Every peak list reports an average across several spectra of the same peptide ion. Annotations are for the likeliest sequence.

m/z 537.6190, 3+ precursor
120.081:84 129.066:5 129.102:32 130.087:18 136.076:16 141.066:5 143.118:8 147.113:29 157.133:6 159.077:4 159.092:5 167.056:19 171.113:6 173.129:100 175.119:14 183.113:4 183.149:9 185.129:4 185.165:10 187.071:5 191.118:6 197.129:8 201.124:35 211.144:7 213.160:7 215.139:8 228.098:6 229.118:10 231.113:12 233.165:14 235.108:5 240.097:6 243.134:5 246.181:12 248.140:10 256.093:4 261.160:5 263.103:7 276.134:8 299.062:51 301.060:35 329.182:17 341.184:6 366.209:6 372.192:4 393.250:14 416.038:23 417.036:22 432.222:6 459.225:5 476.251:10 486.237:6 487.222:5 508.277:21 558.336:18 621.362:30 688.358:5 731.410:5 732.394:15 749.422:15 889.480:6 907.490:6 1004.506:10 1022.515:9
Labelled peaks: 147.113 is y1 +K; 246.181 is y2 +V; 393.250 is y3 +F; 197.129 is y3(2+); 508.277 is y4 +D; 621.362 is y5 +L; 749.422 is y6 +Q; 907.490 is y8 +GT; 1022.515 is y9 +D; 201.124 is b2 +SL; 329.182 is b3 +Q; 476.251 is b4 +F; 129.102 is y1-18; 130.087 is y1-17; 731.410 is y6-18; 732.394 is y6-17; 366.209 is y6-18(2+); 889.480 is y8-18; 1004.506 is y9-18; 183.113 is b2-18; 459.225 is b4-17; 173.129 is a2; 141.066 is internal GT-18; 159.077 is internal GT; 229.118 is internal LD; 233.165 is internal FL-28; 235.108 is internal DF-28; 248.140 is internal QF-28; 261.160 is internal FL; 263.103 is internal DF; 276.134 is internal QF; 120.081 is F immonium
Call: SLQFLDGTQLDFVK
Est. probability: 0.99
Matched intensity: 62%
Bond coverage: 11 of 13
Source protein: Iron-binding protein IscA (iscA, P0AAC8)
Species: Escherichia coli
Order not shown by the fragments: S1-L2, G7-T8

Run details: Taxonomy: Escherichia coli. Precursor fragmentation: HCD.